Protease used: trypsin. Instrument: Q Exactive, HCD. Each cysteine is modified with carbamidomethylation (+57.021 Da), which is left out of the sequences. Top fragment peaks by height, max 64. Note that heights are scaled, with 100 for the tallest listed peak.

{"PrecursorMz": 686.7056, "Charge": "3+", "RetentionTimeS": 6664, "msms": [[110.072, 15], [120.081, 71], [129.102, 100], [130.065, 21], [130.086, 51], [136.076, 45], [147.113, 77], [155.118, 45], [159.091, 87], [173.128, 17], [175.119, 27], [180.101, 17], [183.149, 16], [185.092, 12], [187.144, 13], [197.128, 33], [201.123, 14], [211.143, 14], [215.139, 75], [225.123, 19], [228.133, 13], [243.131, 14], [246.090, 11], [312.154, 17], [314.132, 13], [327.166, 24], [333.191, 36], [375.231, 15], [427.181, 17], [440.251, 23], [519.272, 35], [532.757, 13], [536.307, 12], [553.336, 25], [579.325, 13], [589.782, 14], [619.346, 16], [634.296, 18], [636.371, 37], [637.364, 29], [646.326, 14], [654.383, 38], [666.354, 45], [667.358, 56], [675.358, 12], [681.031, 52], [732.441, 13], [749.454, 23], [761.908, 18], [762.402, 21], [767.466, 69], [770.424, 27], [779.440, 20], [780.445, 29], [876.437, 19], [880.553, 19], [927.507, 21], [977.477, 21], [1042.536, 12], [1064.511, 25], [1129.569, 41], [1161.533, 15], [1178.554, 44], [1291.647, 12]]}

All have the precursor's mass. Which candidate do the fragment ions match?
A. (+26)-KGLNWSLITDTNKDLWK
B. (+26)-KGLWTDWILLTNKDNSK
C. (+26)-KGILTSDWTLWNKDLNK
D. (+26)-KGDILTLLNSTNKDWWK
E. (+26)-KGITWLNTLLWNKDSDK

(+26)-KGDILTLLNSTNKDWWK (D). Matched b and y ions: 3 for A, 2 for B, 3 for C, 21 for D and 2 for E.

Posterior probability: 0.90
Labelled peaks: 129.102: y1-H2O, 130.086: y1-NH3, 147.113: y1, 155.118: b1, 159.091: imm(W), 187.144: int LT-CO, 197.128: int LT-H2O, 215.139: int LT, 228.133: int LN, 327.166: b3, 333.191: y2, 375.231: b7-H2O(2+), 440.251: b4, 519.272: y3, 532.757: y8(2+), 536.307: b5-NH3, 553.336: b5, 589.782: y9(2+), 634.296: y4, 636.371: b6-H2O, 637.364: b6-NH3, 646.326: y10(2+), 654.383: b6, 681.031: precursor-NH3(3+), 749.454: b7-H2O, 761.908: b14-NH3(2+), 762.402: y5, 767.466: b7, 770.424: b14(2+), 876.437: y6, 880.553: b8, 977.477: y7, 1064.511: y8, 1161.533: y9-NH3, 1178.554: y9, 1291.647: y10